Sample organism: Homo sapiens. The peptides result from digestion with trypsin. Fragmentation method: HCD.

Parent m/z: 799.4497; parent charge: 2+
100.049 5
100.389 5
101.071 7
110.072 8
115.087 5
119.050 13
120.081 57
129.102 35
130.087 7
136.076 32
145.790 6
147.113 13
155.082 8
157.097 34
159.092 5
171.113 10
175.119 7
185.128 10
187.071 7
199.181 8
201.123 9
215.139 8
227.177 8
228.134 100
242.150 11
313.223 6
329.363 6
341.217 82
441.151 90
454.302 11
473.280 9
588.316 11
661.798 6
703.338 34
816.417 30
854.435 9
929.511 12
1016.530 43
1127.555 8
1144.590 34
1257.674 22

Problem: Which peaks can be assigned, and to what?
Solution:
228.134	b2
341.217	b3
1016.530	y9
129.102	a1
1144.590	y10
157.097	b1
703.338	y6
816.417	y7
1257.674	y11
929.511	y8
242.150	int(LQ)
454.302	b4
588.316	y5
185.128	int(AL)
201.123	int(SL)
473.280	y4
1127.555	y10-17
227.177	int(LL)
199.181	int(LL-28)
175.119	y1
187.071	int(DA)
101.071	immonium Q
313.223	a3

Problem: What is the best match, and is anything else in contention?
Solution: [Carbamyl]-IALLQSLLDDANLR
Conf.: very strong, 99%
Next best: none

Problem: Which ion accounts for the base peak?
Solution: The m/z 228.134 peak is b2, meaning the first 2 residues (IA), charge 1+.

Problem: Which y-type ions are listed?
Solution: y1, y4, y5, y6, y7, y8, y9, y10 and y11.